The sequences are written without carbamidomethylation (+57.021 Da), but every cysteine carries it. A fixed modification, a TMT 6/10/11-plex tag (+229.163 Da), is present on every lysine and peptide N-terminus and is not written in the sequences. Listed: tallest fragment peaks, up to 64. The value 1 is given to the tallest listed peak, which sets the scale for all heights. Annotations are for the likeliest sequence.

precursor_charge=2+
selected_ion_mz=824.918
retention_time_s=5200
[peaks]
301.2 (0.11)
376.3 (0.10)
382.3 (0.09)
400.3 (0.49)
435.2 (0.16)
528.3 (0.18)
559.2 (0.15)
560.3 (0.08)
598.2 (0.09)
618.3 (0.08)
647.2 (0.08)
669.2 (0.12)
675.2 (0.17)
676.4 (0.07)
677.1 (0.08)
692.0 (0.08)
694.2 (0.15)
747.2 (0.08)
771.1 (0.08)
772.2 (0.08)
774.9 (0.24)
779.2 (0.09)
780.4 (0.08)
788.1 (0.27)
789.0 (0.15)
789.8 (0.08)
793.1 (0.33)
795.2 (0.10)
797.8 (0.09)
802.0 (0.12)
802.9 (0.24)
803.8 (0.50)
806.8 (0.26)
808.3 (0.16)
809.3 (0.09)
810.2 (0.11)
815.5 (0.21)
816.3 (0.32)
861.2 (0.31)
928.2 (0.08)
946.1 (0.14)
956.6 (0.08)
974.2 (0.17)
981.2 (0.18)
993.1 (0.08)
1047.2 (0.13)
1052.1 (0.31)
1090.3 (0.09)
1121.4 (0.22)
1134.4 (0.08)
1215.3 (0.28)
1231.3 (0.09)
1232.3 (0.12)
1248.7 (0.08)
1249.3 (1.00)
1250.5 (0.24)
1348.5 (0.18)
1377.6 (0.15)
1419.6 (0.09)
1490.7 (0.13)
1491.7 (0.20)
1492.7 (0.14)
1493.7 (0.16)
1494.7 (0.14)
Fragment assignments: y6 at 788.1, y8 +GE at 974.2, y9 +F at 1121.4, y10 +Q at 1249.3, y11 +V at 1348.5, b1 +A at 301.2, b3 +VQ at 528.3, b4 +F at 675.2, b6 +GE at 861.2, b7 +W at 1047.2, b8 +S at 1134.4, b10 +DQ at 1377.6, y6-NH3 at 771.1, a4 at 647.2, b2 or y3 at 400.3, b9-H2O or y10-H2O at 1231.3, y10-NH3 or b9-NH3 at 1232.3, prec-H2O++ at 815.5, y6 isotope at 789.0, y10 isotope at 1250.5
Rank 1: AVQFGEWSDQPR - 99%
Molecular formula: C71[13C]4H110N19[15N]O22 | Intensity explained: 41% | Cleavages seen: 8 of 11 | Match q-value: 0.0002 | Protein: Lysine-specific demethylase 9 (RSBN1, Q5VWQ0) | Protein positions: 603-614 | Protein's organism: Homo sapiens | Neutral mass: 1647.821 Da

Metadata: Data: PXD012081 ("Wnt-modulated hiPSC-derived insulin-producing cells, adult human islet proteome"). Sample: Homo sapiens. Recorded for this sample: run type: fraction series; material: hiPSC-derived pancreatic endocrine cells and adult pancreatic islets (mixed in TMT pool); extract: basic pH reversed-phase peptide fraction. The enzyme used for digestion was trypsin. MS instrument: Orbitrap Fusion | fragmentation: CID. Low-resolution MS/MS; allow 0.5 m/z on fragment masses.